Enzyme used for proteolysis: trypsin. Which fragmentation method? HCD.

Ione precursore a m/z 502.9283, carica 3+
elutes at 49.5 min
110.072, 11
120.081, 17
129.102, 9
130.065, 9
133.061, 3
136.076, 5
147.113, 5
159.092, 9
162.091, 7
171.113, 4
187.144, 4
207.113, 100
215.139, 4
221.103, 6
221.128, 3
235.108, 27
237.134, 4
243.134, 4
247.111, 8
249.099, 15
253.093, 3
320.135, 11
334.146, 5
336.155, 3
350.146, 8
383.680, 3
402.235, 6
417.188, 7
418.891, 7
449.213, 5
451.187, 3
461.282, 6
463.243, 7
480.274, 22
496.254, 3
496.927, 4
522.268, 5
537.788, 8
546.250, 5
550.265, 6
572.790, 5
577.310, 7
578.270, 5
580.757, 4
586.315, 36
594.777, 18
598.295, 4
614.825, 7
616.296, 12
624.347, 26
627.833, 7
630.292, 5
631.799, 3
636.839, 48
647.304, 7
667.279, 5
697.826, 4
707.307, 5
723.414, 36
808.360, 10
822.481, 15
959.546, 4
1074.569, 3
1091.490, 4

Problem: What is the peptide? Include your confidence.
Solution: SFTPDHVVYARSK
Certainty: near certain, 99%
Other contenders: nothing close

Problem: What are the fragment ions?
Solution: 110.07: imm. H | 120.08: imm. F | 129.10: y1-H2O | 136.08: imm. Y | 147.11: y1 | 207.11: a2 | 235.11: b2 | 237.13: internal-HV | 253.09: internal-DH | 334.15: b6-H2O++ | 336.16: b3 | 350.15: internal-PDH | 383.68: b7-H2O++ | 449.21: internal-PDHV | 461.28: y4 | 480.27: y8++ | 496.93: precursor-H2O+++ | 537.79: y9++ | 550.27: b10-H2O++ | 577.31: y10-H2O++ | 586.32: y10++ | 624.35: y5 | 627.83: y11-H2O++ | 636.84: y11++ | 667.28: b6-H2O | 723.41: y6 | 822.48: y7 | 959.55: y8 | 1074.57: y9

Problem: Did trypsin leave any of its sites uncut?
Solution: 1, C-terminal to R11.